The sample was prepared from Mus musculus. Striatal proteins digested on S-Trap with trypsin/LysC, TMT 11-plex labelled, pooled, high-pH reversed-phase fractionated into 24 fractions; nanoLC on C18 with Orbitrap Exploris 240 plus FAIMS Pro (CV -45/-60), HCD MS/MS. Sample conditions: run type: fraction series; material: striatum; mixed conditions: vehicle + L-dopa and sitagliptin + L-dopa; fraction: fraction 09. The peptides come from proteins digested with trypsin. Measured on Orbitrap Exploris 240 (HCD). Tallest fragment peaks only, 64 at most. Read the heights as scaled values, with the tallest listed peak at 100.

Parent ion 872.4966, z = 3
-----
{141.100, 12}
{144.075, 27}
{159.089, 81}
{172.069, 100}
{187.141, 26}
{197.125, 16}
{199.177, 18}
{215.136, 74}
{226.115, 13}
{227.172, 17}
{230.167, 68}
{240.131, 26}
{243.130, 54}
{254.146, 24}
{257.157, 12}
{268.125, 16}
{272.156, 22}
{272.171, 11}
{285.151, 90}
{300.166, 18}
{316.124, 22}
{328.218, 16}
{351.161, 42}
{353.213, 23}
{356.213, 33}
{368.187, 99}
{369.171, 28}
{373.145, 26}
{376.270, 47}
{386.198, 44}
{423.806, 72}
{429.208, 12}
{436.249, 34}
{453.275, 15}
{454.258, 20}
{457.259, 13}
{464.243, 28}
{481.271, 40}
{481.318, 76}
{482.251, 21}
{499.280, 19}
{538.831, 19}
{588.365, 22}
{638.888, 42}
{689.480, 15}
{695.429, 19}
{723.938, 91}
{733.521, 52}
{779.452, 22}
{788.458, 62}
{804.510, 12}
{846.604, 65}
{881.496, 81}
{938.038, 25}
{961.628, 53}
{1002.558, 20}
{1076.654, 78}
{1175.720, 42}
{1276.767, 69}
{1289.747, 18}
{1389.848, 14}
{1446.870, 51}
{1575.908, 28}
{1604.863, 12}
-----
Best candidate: NGLTLIELWEGLTVDDIK[TMT6plex]K[TMT6plex] (99%)
Modifications: a TMT 6/10/11-plex tag on K18 and a TMT 6/10/11-plex tag on K19 | Molecular formula: C114[13C]8H201N25[15N]2O35 | Theoretical neutral mass: 2614.4987 Da | Precursor error: -11.8 ppm | Explained intensity: 89% | Cleavages seen: 17 of 18 | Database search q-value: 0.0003 | Organism: Mus musculus
Fragment assignments: 144.075 a2; 159.089 Imm-W; 172.069 b2; 187.141 int LT-CO; 197.125 int LT-H2O; 199.177 int LI-CO; 215.136 int LT; 227.172 int LI; 230.167 tag ion; 243.130 int IE; 254.146 int GLT-H2O; 257.157 a3; 268.125 b3-NH3; 272.156 int GLT; 272.171 int LW-CO; 285.151 b3; 300.166 int LW; 316.124 int WE; 328.218 int LTL; 356.213 int LIE; 368.187 b4-H2O; 369.171 b4-NH3; 373.145 int WEG; 376.270 y1; 386.198 b4; 423.806 y3(2+); 429.208 int ELW; 457.259 int TLIE; 481.271 b5-H2O; 481.318 y4(2+); 482.251 b5-NH3; 499.280 b5; 538.831 y5(2+); 588.365 y6(2+); 638.888 y7(2+); 695.429 y8(2+); 723.938 y9(2+); 733.521 y2; 779.452 y10-H2O(2+); 788.458 y10(2+); 846.604 y3; 881.496 y11(2+); 938.038 y12(2+); 961.628 y4; 1002.558 y13(2+); 1076.654 y5; 1175.720 y6; 1276.767 y7; 1389.848 y8; 1446.870 y9; 1575.908 y10